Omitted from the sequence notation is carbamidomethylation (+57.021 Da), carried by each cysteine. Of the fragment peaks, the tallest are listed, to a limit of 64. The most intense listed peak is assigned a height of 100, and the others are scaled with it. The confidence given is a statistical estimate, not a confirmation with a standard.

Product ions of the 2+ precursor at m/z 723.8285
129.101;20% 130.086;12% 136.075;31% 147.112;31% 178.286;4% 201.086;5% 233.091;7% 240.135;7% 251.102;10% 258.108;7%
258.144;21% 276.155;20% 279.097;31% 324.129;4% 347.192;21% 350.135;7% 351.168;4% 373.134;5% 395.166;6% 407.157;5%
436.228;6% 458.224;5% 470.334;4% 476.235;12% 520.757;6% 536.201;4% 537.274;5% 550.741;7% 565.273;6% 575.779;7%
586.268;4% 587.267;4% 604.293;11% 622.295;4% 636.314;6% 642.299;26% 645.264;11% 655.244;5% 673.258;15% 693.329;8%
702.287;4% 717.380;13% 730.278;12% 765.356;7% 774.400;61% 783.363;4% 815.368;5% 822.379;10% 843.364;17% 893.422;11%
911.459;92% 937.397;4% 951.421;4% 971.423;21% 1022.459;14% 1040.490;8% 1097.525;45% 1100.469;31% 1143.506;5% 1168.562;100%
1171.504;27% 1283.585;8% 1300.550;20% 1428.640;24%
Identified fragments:
y1 +K	147.112
y2 +E	276.155
y3 +A	347.192
y4 +E	476.235
y5 +Q	604.293
y6 +L	717.380
y7 +G	774.400
y8 +H	911.459
y9 +E	1040.490
y9(2+)	520.757
y10 +G	1097.525
y11 +A	1168.562
y12 +D	1283.585
y12(2+)	642.299
b2 +YD	279.097
b3 +A	350.135
b4 +G	407.157
b5 +E	536.201
b6 +H	673.258
b7 +G	730.278
b8 +L	843.364
b9 +Q	971.423
b10 +E	1100.469
b10(2+)	550.741
b11 +A	1171.504
b12 +E	1300.550
y1-H2O	129.101
y1-NH3	130.086
y2-H2O	258.144
y4-H2O	458.224
y5-NH3	587.267
y11-H2O(2+)	575.779
b6-H2O	655.244
a2	251.102
a6	645.264
a7	702.287
a8	815.368
a11	1143.506
internal-EA	201.086
internal-QE	258.108
internal-GEH	324.129
internal-DAGE	373.134
internal-AGEH	395.166
internal-HGLQ	436.228
immonium Y	136.075
Interpretation: YDAGEHGLQEAEK - very strong
Chemical formula: C61H91N17O24
Error: +0.1 ppm
Matched intensity: 86%
Cleavages seen: 12 of 12
Protein: Ubiquitin carboxyl-terminal hydrolase 7 (Usp7, Q6A4J8)
Measured neutral mass: 1445.642 Da
Residues whose order the peaks leave open: none

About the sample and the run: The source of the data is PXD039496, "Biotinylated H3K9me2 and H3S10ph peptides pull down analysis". Source organism: Mus musculus. For digestion, trypsin was used. Analysis was carried out on Orbitrap Fusion Lumos. Note that fragments of known charge are reported as if singly charged.